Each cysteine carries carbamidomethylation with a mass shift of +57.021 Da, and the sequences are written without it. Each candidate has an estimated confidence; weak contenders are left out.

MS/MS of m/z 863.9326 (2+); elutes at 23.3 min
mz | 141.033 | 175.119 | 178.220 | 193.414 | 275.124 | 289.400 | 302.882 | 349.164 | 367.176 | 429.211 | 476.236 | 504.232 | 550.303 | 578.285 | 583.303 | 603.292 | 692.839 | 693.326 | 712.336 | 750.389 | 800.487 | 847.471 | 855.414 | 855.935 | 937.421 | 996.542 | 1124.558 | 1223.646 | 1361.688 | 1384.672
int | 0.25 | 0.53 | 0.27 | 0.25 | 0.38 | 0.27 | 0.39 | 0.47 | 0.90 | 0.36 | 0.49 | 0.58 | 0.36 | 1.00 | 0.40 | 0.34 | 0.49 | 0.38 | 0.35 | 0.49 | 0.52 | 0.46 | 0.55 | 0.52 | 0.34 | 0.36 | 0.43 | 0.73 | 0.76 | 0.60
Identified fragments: y5 583.303, y6 712.336, y10 1124.558, y11 1223.646, b3 367.176, b4 504.232, b5 603.292, y4-17 429.211, b3-18 349.164, a4 476.236, p-17^2+ 855.414
Top candidate: TQHHVEALVEHQNGK (0.90)
Modifications: none; Monoisotopic mass: 1725.8547 Da; Mass error: -2.3 ppm; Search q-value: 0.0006; From protein: Large ribosomal subunit protein uL18m (MRPL18, Q9H0U6); Position in protein: 86-100; Species: Homo sapiens

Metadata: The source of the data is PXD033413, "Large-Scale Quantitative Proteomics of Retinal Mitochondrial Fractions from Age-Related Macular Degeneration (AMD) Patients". The specimen is from Homo sapiens. Recorded for this sample: material: retinal pigment epithelium, organelle-enriched fraction; clinical group: early AMD (Minnesota Grading System stage 2). Protein digestion was performed with trypsin. Instrument | Orbitrap Fusion Lumos.